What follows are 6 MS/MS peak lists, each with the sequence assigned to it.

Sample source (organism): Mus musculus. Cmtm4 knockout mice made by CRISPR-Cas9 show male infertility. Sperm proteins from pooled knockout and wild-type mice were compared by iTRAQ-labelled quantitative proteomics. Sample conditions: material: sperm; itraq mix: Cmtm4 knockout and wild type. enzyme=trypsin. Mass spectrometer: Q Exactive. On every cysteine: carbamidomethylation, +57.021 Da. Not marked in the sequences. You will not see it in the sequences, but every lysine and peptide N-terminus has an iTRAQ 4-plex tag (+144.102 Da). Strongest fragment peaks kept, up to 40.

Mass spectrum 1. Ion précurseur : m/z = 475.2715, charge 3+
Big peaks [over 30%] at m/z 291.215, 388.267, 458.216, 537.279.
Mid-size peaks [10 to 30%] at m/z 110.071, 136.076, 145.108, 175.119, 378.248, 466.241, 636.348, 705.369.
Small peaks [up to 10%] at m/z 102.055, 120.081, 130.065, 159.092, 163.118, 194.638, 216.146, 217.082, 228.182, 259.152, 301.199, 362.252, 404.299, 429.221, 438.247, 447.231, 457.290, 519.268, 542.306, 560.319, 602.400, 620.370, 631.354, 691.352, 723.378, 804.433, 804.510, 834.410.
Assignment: ASYAVSEAIPK [99%]
Molecular formula: C59[13C]6H106N14[15N]2O19 | Intensity explained: 63% | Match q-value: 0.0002 | Order not shown by the fragments: S2-Y3, E7-I9
Ion assignments: imm(E) at 102.055, imm(Y) at 136.076, whole tag at 145.108, y2++ at 194.638, b1 at 216.146, internal SE at 217.082, y1 at 291.215, y2 at 388.267, a3 at 438.247, b3 at 466.241, b4-H2O at 519.268, b4 at 537.279, b5 at 636.348, b6-H2O at 705.369, b6 at 723.378, b7-H2O at 834.410

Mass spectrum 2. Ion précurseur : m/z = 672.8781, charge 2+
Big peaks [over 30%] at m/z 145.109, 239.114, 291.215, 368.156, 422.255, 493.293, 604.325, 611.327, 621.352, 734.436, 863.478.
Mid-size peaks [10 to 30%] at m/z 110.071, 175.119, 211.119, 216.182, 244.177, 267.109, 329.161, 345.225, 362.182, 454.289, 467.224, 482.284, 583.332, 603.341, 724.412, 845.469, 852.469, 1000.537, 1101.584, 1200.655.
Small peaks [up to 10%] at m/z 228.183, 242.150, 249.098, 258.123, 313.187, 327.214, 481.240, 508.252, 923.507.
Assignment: VTHELQAMK [99%]
Molecular formula: C53[13C]6H101N15[15N]2O16S | Intensity explained: 91% | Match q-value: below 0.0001 | Order not shown by the fragments: none
Ion assignments: imm(H) at 110.071, whole tag at 145.109, internal TH-CO at 211.119, a1 at 216.182, internal TH at 239.114, internal LQ at 242.150, b1 at 244.177, internal HE-H2O at 249.098, internal HE at 267.109, y1 at 291.215, internal LQA at 313.187, b2-H2O at 327.214, b2 at 345.225, internal THE at 368.156, y2 at 422.255, a3 at 454.289, internal THEL at 481.240, b3 at 482.284, y3 at 493.293, internal HELQ at 508.252, a4 at 583.332, y4-H2O at 603.341, y4-NH3 at 604.325, b4 at 611.327, y4 at 621.352, b5 at 724.412, y5 at 734.436, y6-H2O at 845.469, b6 at 852.469, y6 at 863.478, b7 at 923.507, y7 at 1000.537, y8 at 1101.584

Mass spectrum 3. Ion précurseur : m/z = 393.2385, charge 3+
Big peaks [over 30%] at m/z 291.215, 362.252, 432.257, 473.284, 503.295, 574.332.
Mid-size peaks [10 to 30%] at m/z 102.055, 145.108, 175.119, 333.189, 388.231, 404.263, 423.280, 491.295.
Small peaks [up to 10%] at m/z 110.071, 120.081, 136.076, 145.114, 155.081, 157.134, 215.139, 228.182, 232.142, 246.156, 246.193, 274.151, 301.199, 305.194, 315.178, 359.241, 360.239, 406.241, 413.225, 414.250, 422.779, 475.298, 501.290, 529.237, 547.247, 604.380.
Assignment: STVAALEAK [99%]
Molecular formula: C46[13C]6H92N12[15N]2O16 | Intensity explained: 75% | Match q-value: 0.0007 | Order not shown by the fragments: none
Ion assignments: imm(E) at 102.055, whole tag at 145.108, b1 at 232.142, y1 at 291.215, a2 at 305.194, b2-H2O at 315.178, b2 at 333.189, y2 at 362.252, a3 at 404.263, b3-H2O at 414.250, b3 at 432.257, y3-H2O at 473.284, a4 at 475.298, y3 at 491.295, b4 at 503.295, b5 at 574.332, y4 at 604.380

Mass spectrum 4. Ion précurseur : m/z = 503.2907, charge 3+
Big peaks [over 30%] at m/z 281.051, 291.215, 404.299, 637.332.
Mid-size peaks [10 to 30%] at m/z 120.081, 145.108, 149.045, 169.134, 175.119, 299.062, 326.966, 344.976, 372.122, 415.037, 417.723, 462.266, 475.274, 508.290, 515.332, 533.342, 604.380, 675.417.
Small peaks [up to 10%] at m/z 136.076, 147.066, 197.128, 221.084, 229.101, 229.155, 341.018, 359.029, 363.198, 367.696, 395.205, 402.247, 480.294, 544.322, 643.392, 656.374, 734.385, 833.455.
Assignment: YSLEPVAAELK [99%]
Molecular formula: C64[13C]6H114N14[15N]2O20 | Intensity explained: 55% | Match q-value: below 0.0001 | Order not shown by the fragments: Y1-S2
Ion assignments: imm(Y) at 136.076, whole tag at 145.108, internal PV-CO at 169.134, internal PV at 197.128, y1 at 291.215, b2 at 395.205, y2 at 404.299, a3 at 480.294, b3 at 508.290, y3-H2O at 515.332, y3 at 533.342, y4 at 604.380, b4 at 637.332, y5 at 675.417, b5 at 734.385, b6 at 833.455

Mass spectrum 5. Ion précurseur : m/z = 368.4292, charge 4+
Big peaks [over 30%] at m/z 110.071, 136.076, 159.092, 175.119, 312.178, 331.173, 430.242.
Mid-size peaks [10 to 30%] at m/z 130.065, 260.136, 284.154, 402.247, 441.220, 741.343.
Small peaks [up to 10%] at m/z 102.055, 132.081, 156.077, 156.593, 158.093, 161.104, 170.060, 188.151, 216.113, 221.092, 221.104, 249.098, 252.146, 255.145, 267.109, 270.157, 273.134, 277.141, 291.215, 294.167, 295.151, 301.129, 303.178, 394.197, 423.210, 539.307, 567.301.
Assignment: DAVHYGGWEHR [99%]
Molecular formula: C63[13C]3H91N20[15N]O18 | Intensity explained: 87% | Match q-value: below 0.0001 | Order not shown by the fragments: G7-W8
Ion assignments: imm(E) at 102.055, imm(H) at 110.071, imm(Y) at 136.076, y2++ at 156.593, y1-NH3 at 158.093, imm(W) at 159.092, y1 at 175.119, internal YG at 221.092, internal EH-H2O at 249.098, b1 at 260.136, internal EH at 267.109, internal HY-CO at 273.134, b4++ at 284.154, y2-H2O at 294.167, y2-NH3 at 295.151, internal HY at 301.129, a2 at 303.178, y2 at 312.178, b2 at 331.173, b6++ at 394.197, a3 at 402.247, y3-H2O at 423.210, b3 at 430.242, y3 at 441.220, a4 at 539.307, b4 at 567.301, y6 at 741.343

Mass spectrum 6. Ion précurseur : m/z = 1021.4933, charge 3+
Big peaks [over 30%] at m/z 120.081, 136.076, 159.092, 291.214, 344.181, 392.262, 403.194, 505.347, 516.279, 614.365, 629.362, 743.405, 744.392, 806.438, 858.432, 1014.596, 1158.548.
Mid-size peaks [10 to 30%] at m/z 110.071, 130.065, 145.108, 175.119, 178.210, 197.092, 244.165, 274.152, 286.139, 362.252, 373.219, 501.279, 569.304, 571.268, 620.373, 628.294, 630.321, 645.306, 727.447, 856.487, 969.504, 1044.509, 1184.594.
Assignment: EEILDNWNMFVGSQATNYGEDLTK [99%]
Molecular formula: C129[13C]6H204N32[15N]2O45S | Intensity explained: 60% | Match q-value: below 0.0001 | Order not shown by the fragments: M9-A15, T16-N17, G19-E20
Ion assignments: imm(F) at 120.081, imm(Y) at 136.076, whole tag at 145.108, imm(W) at 159.092, b1 at 274.152, y1 at 291.214, y2 at 392.262, b2 at 403.194, y3 at 505.347, b3 at 516.279, y4 at 620.373, b4 at 629.362, b5 at 744.392, y6 at 806.438, b6 at 858.432, y7 at 969.504, b7 at 1044.509, b8 at 1158.548, y9 at 1184.594